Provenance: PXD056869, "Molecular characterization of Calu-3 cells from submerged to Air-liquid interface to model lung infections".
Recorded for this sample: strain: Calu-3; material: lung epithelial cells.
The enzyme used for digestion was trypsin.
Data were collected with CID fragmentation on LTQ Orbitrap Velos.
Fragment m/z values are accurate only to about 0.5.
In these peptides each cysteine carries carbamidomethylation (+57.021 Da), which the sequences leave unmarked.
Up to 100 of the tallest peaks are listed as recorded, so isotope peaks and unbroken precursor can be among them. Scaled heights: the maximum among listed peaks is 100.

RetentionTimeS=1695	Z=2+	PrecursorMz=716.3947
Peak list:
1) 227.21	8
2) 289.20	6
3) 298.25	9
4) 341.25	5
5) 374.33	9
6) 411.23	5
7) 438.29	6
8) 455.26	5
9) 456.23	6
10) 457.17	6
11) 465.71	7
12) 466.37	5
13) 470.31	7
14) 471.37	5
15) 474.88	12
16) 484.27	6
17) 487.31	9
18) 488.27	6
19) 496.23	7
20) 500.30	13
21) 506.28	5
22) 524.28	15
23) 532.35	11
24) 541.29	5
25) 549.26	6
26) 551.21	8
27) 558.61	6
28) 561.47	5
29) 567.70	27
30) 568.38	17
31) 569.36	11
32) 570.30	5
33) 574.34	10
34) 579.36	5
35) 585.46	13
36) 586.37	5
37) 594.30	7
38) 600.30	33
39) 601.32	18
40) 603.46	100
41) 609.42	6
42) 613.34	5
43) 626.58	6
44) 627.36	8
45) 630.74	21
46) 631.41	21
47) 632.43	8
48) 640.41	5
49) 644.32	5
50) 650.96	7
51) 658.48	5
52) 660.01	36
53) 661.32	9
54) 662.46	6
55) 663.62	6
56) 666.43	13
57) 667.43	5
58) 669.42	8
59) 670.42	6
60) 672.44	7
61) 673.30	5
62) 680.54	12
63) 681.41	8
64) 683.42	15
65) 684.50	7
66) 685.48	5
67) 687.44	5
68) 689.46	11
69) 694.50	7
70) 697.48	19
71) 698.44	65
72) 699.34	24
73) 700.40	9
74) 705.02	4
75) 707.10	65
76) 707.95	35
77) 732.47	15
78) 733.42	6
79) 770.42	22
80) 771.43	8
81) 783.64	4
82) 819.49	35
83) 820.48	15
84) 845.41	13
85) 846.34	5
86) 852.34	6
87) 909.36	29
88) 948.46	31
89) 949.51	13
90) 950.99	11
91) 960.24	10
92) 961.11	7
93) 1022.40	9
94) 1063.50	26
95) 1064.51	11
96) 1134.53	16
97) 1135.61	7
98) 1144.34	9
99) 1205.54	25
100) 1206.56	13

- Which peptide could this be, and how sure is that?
  ILAADESTGSIAKR (confidence 0.99)

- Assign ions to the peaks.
  227.21 is b2 | 298.25 is b3 | 341.25 is a4 | 374.33 is y3 | 456.23 is a5 | 470.31 is y4-NH3 | 474.88 is y9^2 | 484.27 is b5 | 487.31 is y4 | 532.35 is y10^2 | 567.70 is y11^2 | 574.34 is y5 | 603.46 is y12^2 | 631.41 is y6 | 632.43 is y6 M+1 | 660.01 is y13^2 | 707.10 is precursor-H2O^2 | 732.47 is y7 | 733.42 is y7 M+1 | 819.49 is y8 | 820.48 is y8 M+1 | 948.46 is y9 | 949.51 is y9 M+1 | 1063.50 is y10 | 1064.51 is y10 M+1 | 1134.53 is y11 | 1135.61 is y11 M+1 | 1205.54 is y12 | 1206.56 is y12 M+1

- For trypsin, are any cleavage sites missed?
  1 (after K13).